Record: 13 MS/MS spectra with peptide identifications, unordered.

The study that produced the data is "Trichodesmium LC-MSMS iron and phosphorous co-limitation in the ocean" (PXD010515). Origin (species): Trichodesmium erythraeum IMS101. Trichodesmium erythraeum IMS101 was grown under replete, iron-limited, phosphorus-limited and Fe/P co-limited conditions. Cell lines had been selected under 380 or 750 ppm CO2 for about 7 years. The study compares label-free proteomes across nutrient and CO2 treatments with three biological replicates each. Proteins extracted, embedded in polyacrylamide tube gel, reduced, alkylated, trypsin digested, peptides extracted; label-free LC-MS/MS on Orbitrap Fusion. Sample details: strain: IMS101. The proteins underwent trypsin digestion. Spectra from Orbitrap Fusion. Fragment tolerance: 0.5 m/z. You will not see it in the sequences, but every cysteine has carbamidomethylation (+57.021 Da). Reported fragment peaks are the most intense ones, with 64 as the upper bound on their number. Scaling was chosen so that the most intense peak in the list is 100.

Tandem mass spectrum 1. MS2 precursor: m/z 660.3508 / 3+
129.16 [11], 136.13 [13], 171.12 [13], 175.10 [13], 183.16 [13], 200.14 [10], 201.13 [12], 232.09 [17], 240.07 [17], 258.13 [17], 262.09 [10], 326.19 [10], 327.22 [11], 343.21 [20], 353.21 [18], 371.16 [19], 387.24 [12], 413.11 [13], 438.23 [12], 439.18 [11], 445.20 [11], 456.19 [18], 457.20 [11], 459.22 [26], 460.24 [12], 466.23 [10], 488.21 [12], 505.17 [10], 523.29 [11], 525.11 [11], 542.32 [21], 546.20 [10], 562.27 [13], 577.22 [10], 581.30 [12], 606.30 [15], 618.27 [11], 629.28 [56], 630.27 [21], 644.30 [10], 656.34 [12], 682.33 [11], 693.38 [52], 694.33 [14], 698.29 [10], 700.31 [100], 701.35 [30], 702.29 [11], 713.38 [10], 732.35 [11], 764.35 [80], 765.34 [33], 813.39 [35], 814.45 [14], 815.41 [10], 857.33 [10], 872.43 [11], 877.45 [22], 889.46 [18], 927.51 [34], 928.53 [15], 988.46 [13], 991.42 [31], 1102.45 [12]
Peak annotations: 175.10 is y(1) +R; 232.09 is y(2) +G; 459.22 is y(4) +QV; 606.30 is y(5) +M[Oxidation]; 693.38 is y(6) +S; 764.35 is y(7) +A; 877.45 is y(8) +I; 991.42 is y(9) +N; 171.12 is b(2) +IG; 258.13 is b(3) +S; 371.16 is b(4) +L; 889.46 is b(9); 445.20 is b(9)^2+; 988.46 is b(10) +V; 644.30 is b(13)^2+ +NIA; 240.07 is b(3)-H2O; 353.21 is b(4)-H2O; 523.29 is b(6)-H2O; 343.21 is a(4); 694.33 is y(6) iso1; 765.34 is y(7) iso1
ID: IGSLLGSFNVNIASM[Oxidation]QVGR, confident
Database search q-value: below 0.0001
Species: Trichodesmium erythraeum
Order not shown by the fragments: I1-G2, L5-N9, Q16-V17

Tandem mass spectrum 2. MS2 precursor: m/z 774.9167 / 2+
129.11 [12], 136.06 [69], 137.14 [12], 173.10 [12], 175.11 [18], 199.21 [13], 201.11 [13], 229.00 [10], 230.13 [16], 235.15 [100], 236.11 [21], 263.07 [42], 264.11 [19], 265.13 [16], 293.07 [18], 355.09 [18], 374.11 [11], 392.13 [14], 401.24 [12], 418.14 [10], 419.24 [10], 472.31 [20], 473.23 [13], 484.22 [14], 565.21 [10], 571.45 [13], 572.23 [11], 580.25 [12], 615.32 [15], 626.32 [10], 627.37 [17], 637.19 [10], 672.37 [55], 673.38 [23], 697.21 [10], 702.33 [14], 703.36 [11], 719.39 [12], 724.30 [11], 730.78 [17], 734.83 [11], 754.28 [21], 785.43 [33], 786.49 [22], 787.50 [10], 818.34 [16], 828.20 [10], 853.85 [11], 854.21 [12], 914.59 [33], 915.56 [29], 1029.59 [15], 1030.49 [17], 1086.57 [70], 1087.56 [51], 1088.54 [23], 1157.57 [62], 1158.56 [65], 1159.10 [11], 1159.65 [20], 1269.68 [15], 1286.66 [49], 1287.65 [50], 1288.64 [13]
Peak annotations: 175.11 is y(1) +R; 401.24 is y(3) +LL; 472.31 is y(4) +A; 571.45 is y(5) +V; 672.37 is y(6) +T; 785.43 is y(7) +I; 914.59 is y(8) +E; 1029.59 is y(9) +D; 1086.57 is y(10) +G; 1157.57 is y(11) +A; 1286.66 is y(12) +E; 263.07 is b(2) +VY; 392.13 is b(3) +E; 374.11 is b(3)-H2O; 235.15 is a(2); 136.06 is Y immonium; 673.38 is y(6) iso1; 1087.56 is y(10) iso1; 1287.65 is y(12) iso1
ID: VYEAGDEITVALLR, confident
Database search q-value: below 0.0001
Order not shown by the fragments: V1-Y2

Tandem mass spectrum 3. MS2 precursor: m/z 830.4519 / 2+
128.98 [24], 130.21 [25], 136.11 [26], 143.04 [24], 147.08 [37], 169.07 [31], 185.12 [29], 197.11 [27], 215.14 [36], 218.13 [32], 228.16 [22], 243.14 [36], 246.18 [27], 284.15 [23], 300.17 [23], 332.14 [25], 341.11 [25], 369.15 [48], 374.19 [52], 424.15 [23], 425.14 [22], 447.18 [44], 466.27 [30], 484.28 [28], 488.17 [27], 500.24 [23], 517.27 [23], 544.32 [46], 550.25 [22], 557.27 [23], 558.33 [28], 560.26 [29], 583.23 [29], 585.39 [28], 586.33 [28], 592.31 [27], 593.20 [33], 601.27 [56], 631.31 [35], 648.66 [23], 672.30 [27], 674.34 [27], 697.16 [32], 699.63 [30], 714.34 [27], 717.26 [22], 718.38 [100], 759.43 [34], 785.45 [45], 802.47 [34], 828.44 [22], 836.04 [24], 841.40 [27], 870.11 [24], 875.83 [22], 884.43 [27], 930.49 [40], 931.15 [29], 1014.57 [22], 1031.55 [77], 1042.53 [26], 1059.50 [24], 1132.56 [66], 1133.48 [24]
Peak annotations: 147.08 is y(1) +K; 218.13 is y(2) +A; 517.27 is y(5) +ADL; 759.43 is y(7) +LE; 228.16 is b(3) +GLG; 1014.57 is b(10); 500.24 is y(5)-NH3; 884.43 is b(9)-NH3; 143.04 is a(2)
ID: GLGSPVFDKLEADLAK, probable
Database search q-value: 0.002
Species: Trichodesmium erythraeum
Order not shown by the fragments: G1-G3, S4-K9, A12-L14

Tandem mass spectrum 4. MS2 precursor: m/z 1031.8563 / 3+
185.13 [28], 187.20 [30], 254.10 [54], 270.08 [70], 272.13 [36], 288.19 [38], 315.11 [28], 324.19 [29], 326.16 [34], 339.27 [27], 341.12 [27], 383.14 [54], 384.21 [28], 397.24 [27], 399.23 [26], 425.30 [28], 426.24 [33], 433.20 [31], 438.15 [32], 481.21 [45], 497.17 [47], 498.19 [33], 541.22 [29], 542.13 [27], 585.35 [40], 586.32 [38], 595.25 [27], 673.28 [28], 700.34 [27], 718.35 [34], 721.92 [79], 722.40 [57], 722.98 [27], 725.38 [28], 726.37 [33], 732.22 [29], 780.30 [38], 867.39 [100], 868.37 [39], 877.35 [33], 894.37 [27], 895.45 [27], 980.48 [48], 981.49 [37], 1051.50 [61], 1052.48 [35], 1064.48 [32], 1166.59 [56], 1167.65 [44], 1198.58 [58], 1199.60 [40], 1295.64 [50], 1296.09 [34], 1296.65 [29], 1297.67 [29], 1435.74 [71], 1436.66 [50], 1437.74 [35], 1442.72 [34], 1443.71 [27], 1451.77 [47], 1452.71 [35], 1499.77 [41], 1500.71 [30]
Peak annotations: 481.21 is y(4); 867.39 is y(8); 980.48 is y(9) +I; 1051.50 is y(10) +A; 1198.58 is y(11) +F; 1297.67 is y(12) +V; 1451.77 is y(14) +PG; 726.37 is y(14)^2+; 272.13 is b(3) +ASI; 254.10 is b(3)-H2O; 383.14 is b(4)-H2O; 497.17 is b(5)-H2O; 732.22 is b(7)-NH3; 868.37 is y(8) iso1; 981.49 is y(9) iso1; 1052.48 is y(10) iso1; 1199.60 is y(11) iso1; 1452.71 is y(14) iso1
ID: ASIENAYPGDIIGLNNPGVFAIGDTIYNGK, probable
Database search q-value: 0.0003
Species: Trichodesmium erythraeum
Order not shown by the fragments: A1-I3, E4-N16, P17-G18, G23-I26, Y27-K30

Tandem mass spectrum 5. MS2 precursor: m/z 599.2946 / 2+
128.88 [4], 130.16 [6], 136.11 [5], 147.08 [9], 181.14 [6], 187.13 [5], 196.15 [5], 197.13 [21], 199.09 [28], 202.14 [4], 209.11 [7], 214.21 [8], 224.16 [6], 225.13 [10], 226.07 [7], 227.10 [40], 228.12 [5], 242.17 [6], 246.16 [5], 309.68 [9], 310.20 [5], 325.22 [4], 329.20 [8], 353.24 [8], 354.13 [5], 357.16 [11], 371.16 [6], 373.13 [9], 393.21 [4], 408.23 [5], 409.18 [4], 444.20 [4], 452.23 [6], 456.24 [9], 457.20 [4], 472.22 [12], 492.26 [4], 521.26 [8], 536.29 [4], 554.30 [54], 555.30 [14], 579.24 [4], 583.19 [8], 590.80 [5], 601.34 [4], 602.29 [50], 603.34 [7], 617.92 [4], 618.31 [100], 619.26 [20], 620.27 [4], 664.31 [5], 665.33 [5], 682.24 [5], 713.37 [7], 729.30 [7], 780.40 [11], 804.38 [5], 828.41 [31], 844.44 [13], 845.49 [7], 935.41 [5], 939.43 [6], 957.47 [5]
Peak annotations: 147.08 is y(1) +K; 246.16 is y(2) +V; 393.21 is y(3) +M[Oxidation]; 521.26 is y(5) +GA; 618.31 is y(6) +P; 309.68 is y(6)^2+; 844.44 is y(8) +PE; 225.13 is b(2) +[Gln->pyro-Glu]-QL; 354.13 is b(3) +E; 130.16 is y(1)-NH3; 601.34 is y(6)-NH3; 729.30 is y(7)-H2O; 935.41 is b(9)-NH3; 197.13 is a(2); 619.26 is y(6) iso1; 845.49 is y(8) iso1
ID: [Gln->pyro-Glu]-QLEPEPGAM[Oxidation]VK, confident
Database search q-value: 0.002
Species: Trichodesmium erythraeum
Order not shown by the fragments: Q1-L2, P4-E5, G7-A8

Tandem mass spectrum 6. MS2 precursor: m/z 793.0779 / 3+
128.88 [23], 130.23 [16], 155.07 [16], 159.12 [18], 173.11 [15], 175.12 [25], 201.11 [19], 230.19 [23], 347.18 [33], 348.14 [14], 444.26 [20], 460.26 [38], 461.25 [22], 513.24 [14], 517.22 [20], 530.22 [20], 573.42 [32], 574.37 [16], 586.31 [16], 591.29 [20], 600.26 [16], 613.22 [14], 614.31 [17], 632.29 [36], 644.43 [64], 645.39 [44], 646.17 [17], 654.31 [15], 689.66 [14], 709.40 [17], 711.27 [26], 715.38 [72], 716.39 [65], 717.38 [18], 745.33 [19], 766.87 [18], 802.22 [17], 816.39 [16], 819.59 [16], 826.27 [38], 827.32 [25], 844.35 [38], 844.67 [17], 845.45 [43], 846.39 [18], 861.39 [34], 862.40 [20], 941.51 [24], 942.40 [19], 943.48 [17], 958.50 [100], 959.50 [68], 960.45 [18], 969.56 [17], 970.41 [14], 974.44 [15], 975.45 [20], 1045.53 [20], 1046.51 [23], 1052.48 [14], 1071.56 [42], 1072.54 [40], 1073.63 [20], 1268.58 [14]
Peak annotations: 175.12 is y(1) +R; 347.18 is y(3) +TA; 460.26 is y(4) +L; 573.42 is y(5) +I; 644.43 is y(6) +A; 715.38 is y(7) +A; 958.50 is y(9) +NE; 1071.56 is y(10) +L; 816.39 is y(15)^2+; 230.19 is b(2) +KT; 861.39 is b(9); 974.44 is b(10) +L; 1045.53 is b(11) +A; 941.51 is y(9)-NH3; 513.24 is b(5)-H2O; 600.26 is b(6)-H2O; 844.35 is y(8) or b(9)-NH3; 574.37 is y(5) iso1; 862.40 is b(9) iso1
ID: KTPGFSGADLANM[Oxidation]LNEAAILTAR, confident
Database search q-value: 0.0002
Species: Trichodesmium erythraeum
Order not shown by the fragments: K1-T2, P3-A8, N12-M13, N15-E16, T21-A22

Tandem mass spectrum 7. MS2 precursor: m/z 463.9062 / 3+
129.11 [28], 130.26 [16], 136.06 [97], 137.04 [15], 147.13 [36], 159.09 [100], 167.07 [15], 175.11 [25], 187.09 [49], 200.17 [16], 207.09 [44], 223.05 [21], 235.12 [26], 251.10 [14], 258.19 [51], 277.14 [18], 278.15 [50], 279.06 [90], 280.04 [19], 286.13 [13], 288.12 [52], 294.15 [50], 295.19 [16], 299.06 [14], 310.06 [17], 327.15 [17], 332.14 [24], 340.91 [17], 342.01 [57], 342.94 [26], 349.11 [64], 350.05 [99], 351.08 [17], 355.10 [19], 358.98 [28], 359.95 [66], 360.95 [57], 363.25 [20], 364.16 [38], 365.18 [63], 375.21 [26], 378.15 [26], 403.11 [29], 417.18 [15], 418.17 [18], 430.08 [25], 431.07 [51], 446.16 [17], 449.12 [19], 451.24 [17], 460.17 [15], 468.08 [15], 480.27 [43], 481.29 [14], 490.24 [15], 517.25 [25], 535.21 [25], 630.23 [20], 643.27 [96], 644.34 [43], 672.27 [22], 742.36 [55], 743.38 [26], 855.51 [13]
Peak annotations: 147.13 is y(1) +K; 294.15 is y(2) +F; 365.18 is y(3) +A; 480.27 is y(4) +D; 643.27 is y(5) +Y; 742.36 is y(6) +V; 855.51 is y(7) +I; 187.09 is b(2) +SV; 258.19 is b(3) +A; 535.21 is b(5) +YN; 129.11 is y(1)-H2O; 277.14 is y(2)-NH3; 517.25 is b(5)-H2O; 159.09 is a(2); 136.06 is Y immonium; 481.29 is y(4) iso1; 644.34 is y(5) iso1; 743.38 is y(6) iso1
ID: SVAYNIVYDAFK, confident
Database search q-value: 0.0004
Species: Trichodesmium erythraeum
Order not shown by the fragments: S1-V2, Y4-N5

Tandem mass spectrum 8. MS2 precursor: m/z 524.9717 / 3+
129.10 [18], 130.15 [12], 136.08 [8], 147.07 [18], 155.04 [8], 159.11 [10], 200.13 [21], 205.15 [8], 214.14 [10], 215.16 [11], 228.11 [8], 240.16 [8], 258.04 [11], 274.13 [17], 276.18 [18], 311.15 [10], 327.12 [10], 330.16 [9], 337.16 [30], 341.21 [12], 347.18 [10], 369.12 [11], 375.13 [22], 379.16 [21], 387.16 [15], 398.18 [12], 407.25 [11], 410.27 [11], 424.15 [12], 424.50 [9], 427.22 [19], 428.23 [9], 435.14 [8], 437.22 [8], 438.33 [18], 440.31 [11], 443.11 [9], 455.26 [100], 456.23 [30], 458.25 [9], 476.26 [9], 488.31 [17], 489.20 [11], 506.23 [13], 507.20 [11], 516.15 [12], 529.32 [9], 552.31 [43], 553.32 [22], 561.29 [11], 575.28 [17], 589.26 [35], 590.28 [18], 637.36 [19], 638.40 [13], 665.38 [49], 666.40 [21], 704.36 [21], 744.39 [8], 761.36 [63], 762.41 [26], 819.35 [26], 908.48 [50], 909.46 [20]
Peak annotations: 147.07 is y(1) +K; 276.18 is y(2) +E; 375.13 is y(3) +V; 488.31 is y(4) +I; 589.26 is y(5) +T; 704.36 is y(6) +D; 761.36 is y(7) +G; 908.48 is y(8) +F; 455.26 is b(4); 228.11 is b(4)^2+; 552.31 is b(5) +P; 665.38 is b(6) +I; 407.25 is b(7)^2+ +F; 435.14 is b(8)^2+ +G; 129.10 is y(1)-H2O; 744.39 is y(7)-NH3; 437.22 is b(4)-H2O; 214.14 is a(2); 637.36 is a(6); 456.23 is b(4) iso1; 590.28 is y(5) iso1; 762.41 is y(7) iso1; 909.46 is y(8) iso1
ID: KINVPIFGDTIVEK, confident
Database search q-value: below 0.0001
Species: Trichodesmium erythraeum
Order not shown by the fragments: K1-V4

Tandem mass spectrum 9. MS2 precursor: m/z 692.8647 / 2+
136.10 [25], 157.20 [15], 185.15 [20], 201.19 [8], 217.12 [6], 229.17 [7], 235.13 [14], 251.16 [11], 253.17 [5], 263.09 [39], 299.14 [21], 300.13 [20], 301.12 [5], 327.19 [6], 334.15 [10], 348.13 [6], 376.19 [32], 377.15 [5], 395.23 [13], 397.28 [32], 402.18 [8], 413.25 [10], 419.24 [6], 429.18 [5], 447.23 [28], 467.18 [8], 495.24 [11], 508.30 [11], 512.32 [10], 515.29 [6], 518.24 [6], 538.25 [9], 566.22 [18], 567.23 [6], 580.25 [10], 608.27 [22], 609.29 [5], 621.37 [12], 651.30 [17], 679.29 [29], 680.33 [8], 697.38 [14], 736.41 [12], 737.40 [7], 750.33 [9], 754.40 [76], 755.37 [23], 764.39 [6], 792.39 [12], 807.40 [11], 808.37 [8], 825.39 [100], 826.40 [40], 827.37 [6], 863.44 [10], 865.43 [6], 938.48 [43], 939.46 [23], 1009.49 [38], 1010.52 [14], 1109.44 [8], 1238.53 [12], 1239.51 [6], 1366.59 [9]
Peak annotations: 397.28 is y(3) +HLK; 512.32 is y(4) +D; 697.38 is y(6) +GQ; 754.40 is y(7) +G; 825.39 is y(8) +A; 413.25 is y(8)^2+; 938.48 is y(9) +L; 1009.49 is y(10) +A; 263.09 is b(2) +FD; 376.19 is b(3) +I; 447.23 is b(4) +A; 1238.53 is b(12); 495.24 is y(4)-NH3; 679.29 is y(6)-H2O; 736.41 is y(7)-H2O; 807.40 is y(8)-H2O; 429.18 is b(4)-H2O; 235.13 is a(2); 348.13 is a(3); 419.24 is a(4); 377.15 is b(3) iso1; 755.37 is y(7) iso1; 826.40 is y(8) iso1; 939.46 is y(9) iso1; 1010.52 is y(10) iso1; 1239.51 is b(12) iso1
ID: FDIALAGGQDHLK, confident
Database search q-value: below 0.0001
Species: Trichodesmium erythraeum
Order not shown by the fragments: F1-D2, G8-Q9, H11-L12

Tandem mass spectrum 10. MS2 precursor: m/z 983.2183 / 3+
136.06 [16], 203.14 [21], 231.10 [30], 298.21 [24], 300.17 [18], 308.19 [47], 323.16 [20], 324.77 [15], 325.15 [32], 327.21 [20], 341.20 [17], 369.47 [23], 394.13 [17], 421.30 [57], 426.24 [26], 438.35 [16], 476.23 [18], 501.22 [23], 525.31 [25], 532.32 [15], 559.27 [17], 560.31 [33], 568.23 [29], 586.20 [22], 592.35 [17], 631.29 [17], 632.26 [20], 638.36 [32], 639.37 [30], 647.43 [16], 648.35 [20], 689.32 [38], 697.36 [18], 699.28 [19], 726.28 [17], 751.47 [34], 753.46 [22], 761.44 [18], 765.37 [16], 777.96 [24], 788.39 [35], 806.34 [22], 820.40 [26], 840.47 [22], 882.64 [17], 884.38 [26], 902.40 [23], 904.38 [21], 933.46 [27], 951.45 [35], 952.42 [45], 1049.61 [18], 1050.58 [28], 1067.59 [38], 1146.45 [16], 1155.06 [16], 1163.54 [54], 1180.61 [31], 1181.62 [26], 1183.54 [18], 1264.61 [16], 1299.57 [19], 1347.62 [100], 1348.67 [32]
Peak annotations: 560.31 is y(5); 689.32 is y(6) +E; 788.39 is y(7) +V; 951.45 is y(8) +Y; 476.23 is y(8)^2+; 1050.58 is y(9) +V; 1163.54 is y(10) +L; 1347.62 is y(12) +PS; 325.15 is b(3) +LPN; 438.35 is b(4) +I; 525.31 is b(5) +S; 638.36 is b(6) +I; 751.47 is b(7) +L; 1180.61 is b(11); 933.46 is y(8)-H2O; 820.40 is b(8)-H2O; 1049.61 is b(10)-NH3; 840.47 is b(16)-H2O^2+; 136.06 is Y immonium; 1181.62 is b(11) iso1; 1348.67 is y(12) iso1
ID: LPNISILSVENPPLIPSLVYVENVAEK, confident
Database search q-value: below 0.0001
Species: Trichodesmium erythraeum
Order not shown by the fragments: L1-N3, S8-N11, P12-I15, P16-S17, N23-K27

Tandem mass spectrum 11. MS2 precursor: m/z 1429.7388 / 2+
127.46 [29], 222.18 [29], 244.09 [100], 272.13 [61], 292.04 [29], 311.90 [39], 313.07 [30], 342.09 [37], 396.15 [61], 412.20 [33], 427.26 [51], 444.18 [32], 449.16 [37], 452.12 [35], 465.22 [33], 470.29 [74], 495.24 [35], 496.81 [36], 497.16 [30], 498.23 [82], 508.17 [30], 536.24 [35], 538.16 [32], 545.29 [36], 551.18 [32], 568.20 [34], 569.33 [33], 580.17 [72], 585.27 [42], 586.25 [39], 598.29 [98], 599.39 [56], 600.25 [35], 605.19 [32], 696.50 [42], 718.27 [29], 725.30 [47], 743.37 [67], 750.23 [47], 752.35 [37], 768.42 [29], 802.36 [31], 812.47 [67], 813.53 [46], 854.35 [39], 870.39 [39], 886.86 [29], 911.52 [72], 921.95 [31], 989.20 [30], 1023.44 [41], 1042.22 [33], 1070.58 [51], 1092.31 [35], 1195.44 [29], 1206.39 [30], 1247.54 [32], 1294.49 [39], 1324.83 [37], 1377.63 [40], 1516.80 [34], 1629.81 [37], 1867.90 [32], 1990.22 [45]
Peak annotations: 470.29 is y(4); 598.29 is y(5) +K; 812.47 is y(7) +VD; 911.52 is y(8) +V; 1294.49 is y(24)^2+; 272.13 is b(3) +SAL; 585.27 is b(6) +QNA; 743.37 is b(8) +AS; 1195.44 is b(23)^2+; 497.16 is b(5)-NH3; 725.30 is b(8)-H2O; 244.09 is y(2) or a(3)
ID: SALQNAASIAGM[Oxidation]VLTTECIVVDKPEPK, probable
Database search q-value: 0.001
Species: Trichodesmium erythraeum
Order not shown by the fragments: S1-L3, Q4-A6, A7-S8, I9-I19, V21-D22, P24-K27

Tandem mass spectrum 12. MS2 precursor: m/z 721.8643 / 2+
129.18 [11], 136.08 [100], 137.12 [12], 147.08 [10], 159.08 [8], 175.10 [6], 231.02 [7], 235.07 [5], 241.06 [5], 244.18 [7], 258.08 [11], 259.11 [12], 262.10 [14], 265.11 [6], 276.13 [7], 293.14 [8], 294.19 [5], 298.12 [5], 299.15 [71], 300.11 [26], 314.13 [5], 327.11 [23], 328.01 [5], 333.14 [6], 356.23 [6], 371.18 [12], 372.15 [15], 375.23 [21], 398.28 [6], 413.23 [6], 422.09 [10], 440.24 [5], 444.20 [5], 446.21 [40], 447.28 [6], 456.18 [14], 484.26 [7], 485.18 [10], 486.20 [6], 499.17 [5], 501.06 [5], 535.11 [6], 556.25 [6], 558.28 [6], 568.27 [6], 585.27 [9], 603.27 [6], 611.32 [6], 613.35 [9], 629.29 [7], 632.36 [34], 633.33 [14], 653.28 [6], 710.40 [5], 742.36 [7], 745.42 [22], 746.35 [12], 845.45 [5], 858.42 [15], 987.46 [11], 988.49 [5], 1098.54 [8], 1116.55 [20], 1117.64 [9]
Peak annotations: 147.08 is y(1) +K; 262.10 is y(2) +D; 375.23 is y(3) +L; 446.21 is y(4) +A; 632.36 is y(5) +W; 745.42 is y(6) +L; 858.42 is y(7) +I; 987.46 is y(8) +E; 1116.55 is y(9) +E; 327.11 is b(2) +YY; 456.18 is b(3) +E; 585.27 is b(4) +E; 244.18 is y(2)-H2O; 1098.54 is y(9)-H2O; 299.15 is a(2); 159.08 is W immonium; 447.28 is y(4) iso1; 633.33 is y(5) iso1; 746.35 is y(6) iso1; 988.49 is y(8) iso1; 1117.64 is y(9) iso1
ID: YYEEILWALDK, confident
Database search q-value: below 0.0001
Species: Trichodesmium erythraeum
Order not shown by the fragments: none

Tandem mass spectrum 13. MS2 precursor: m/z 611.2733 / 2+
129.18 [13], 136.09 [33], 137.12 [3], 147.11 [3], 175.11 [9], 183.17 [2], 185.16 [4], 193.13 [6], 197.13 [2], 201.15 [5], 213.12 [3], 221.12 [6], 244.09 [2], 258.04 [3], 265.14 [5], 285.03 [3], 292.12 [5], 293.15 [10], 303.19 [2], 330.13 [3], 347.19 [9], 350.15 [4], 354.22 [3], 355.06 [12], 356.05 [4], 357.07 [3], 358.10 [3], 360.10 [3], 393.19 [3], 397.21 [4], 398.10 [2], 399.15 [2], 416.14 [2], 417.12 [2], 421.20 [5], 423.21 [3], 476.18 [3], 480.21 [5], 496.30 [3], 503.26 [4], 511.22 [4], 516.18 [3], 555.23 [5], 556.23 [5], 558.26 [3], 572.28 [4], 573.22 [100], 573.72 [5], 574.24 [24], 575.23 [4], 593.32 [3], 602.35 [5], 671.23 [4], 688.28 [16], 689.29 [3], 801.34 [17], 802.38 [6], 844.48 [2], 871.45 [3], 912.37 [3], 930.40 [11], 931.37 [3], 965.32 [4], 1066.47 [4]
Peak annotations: 175.11 is y(1) +R; 347.19 is y(3) +GD; 476.18 is y(4) +E; 573.22 is y(5) +P; 688.28 is y(6) +D; 801.34 is y(7) +L; 930.40 is y(8) +E; 129.18 is b(2) +AG; 292.12 is b(3) +Y; 421.20 is b(4) +E; 330.13 is y(3)-NH3; 555.23 is y(5)-H2O; 671.23 is y(6)-NH3; 912.37 is y(8)-H2O; 516.18 is b(5)-H2O; 393.19 is a(4); 136.09 is Y immonium; 689.29 is y(6) iso1; 802.38 is y(7) iso1; 931.37 is y(8) iso1
ID: AGYELDPEGDR, confident
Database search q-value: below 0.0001
Species: Trichodesmium erythraeum
Order not shown by the fragments: A1-G2, G9-D10